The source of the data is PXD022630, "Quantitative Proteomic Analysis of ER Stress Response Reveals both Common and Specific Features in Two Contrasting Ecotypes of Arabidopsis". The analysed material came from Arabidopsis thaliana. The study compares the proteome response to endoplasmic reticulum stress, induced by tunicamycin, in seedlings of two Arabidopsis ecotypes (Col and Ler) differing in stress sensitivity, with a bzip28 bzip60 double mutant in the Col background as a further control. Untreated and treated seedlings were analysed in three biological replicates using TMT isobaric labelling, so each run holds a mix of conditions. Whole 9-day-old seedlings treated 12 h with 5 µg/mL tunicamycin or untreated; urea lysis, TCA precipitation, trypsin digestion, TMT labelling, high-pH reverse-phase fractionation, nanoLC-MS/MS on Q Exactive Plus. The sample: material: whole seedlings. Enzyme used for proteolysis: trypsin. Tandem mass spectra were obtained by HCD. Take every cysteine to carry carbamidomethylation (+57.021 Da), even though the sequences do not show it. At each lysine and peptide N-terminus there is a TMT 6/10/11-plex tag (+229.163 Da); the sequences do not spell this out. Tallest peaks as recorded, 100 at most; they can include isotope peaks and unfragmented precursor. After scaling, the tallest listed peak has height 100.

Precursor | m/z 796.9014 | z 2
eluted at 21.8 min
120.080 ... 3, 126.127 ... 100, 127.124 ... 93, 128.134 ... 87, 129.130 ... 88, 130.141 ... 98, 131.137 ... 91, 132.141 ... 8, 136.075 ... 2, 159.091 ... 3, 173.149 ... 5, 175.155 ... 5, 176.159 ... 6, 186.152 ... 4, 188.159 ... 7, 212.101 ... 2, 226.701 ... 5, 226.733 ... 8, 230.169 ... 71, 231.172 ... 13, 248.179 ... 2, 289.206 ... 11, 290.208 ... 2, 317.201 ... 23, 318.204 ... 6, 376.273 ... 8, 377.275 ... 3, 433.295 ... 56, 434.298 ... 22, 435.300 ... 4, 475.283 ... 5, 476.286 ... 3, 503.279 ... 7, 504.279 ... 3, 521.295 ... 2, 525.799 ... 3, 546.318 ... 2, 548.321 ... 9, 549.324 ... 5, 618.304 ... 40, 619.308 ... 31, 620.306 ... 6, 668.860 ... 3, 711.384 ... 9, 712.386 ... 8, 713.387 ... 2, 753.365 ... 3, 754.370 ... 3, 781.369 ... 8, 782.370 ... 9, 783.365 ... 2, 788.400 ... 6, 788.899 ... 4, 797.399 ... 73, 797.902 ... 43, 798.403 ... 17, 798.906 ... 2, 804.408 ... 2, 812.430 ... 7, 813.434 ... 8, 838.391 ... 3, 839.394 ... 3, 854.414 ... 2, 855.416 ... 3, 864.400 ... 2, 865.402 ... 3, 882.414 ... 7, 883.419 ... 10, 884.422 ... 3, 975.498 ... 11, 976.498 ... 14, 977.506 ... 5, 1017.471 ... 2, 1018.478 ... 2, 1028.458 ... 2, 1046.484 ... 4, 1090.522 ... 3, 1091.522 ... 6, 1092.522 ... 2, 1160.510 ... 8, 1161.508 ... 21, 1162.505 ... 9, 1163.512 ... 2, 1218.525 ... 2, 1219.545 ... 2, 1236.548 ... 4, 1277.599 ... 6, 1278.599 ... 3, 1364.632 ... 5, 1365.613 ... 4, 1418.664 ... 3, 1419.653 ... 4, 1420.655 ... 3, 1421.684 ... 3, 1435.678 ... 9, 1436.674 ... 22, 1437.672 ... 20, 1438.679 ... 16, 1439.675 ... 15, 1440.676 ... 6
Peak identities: y1 +K (376.273); y2 +G (433.295); y3 +D (548.321); y4 +Y (711.384); y5 +T (812.430); y6 +Y (975.498); y7 +D (1090.522); b1 +S (317.201); b2 +W (503.279); b3 +D (618.304); b4 +Y (781.369); b5 +T (882.414); b7 +YD (1160.510); b5-H2O (864.400); a1 (289.206); a2 (475.283); a4 (753.365); a5 (854.414); imm. Y (136.075); imm. W (159.091); whole tag (230.169); reporter ion (126.127); reporter ion (127.124); reporter ion (128.134); reporter ion (129.130); reporter ion (130.141); reporter ion (131.137); reporter ion+i (132.141); whole tag+i (231.172); a1+i (290.208); b1+i (318.204); y1+i (377.275); y2+i (434.298); y2+2i (435.300); a2+i (476.286); b2+i (504.279); y3+i (549.324); b3+i (619.308); b3+2i (620.306); y4+i (712.386); y4+2i (713.387)
Rank 1: SWDYTYDGK
Conf.: almost certain, 99%
Modifications: only the fixed ones; Calculated monoisotopic mass: 1591.7924 Da; Matched intensity: 68%; Cleavages seen: 8 of 8; Taxon: Arabidopsis thaliana; Precursor neutral mass: 1591.788 Da